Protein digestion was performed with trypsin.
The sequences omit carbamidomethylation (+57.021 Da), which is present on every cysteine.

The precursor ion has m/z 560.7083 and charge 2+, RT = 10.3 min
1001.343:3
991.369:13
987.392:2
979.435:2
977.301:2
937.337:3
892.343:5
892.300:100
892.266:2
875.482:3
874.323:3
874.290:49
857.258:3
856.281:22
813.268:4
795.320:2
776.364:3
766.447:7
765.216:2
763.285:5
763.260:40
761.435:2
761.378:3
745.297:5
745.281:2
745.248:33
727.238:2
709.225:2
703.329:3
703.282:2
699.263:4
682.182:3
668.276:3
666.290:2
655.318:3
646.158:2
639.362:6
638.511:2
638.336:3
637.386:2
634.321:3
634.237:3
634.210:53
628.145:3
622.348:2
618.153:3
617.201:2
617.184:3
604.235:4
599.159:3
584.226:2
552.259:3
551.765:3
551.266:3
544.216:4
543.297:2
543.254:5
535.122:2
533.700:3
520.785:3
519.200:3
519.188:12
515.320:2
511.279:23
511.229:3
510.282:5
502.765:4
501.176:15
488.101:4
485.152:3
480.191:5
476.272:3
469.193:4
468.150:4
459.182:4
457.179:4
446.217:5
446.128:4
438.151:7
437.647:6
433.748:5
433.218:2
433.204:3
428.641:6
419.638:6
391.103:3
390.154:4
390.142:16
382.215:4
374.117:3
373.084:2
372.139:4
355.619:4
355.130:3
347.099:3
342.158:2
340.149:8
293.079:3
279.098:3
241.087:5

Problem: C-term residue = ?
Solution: Lysine, symbol K.

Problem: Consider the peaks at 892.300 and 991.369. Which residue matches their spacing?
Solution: Measured gap 99.069 versus residue mass 99.068: a match to valine (V).

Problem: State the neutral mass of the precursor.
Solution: From (m/z − 1.00728) × 2 we get 1119.402 Da.

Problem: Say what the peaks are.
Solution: 390.142 = y2 +Y[Phospho]K | 519.188 = y3 +E | 634.210 = y4 +D | 763.260 = y5 +E | 892.300 = y6 +E | 991.369 = y7 +V | 501.176 = y3-H2O | 617.184 = y4-NH3 | 745.248 = y5-H2O | 874.290 = y6-H2O | 437.647 = y6-H2O²⁺ | 340.149 = b3-H2O | 469.193 = b4-H2O | 584.226 = b5-H2O | 438.151 = y6-H2O²⁺+i

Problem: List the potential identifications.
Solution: EVEEDEY[Phospho]K 0.99

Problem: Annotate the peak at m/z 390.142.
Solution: At m/z 390.142 the ion is y2, which denotes the last 2 residues (YK), charge 1+.

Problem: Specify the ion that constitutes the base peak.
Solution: The peak at m/z 892.300 is the ion y6, which here means the last 6 residues (EEDEYK), charge 1+.

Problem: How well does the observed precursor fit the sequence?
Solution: Theoretical m/z 560.7077; mass error +1.0 ppm.

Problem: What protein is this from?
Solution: Endoplasmin (HSP90B1, P14625), residues 349 to 356.